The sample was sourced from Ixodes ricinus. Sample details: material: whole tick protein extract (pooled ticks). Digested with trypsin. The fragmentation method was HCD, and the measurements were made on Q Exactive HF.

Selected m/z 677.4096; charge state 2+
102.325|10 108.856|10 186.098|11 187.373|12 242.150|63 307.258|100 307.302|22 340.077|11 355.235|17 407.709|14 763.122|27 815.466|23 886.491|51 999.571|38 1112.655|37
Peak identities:
815.466	y7
886.491	y8 +A
999.571	y9 +I
1112.655	y10 +L
242.150	b2 +LQ
355.235	b3 +L
Best candidate: LQLIALEEGVLR
Certainty: good, 90%
Not ruled out: none
PTMs: none
Formula: C61H108N16O18
Monoisotopic mass: 1352.8028 Da
Matched intensity: 51%
Source protein: Glucosidase II subunit alpha (V5GZF9)
Protein positions: 74-85
Taxon: Ixodes ricinus
Order not shown by the fragments: L1-Q2, L6-R12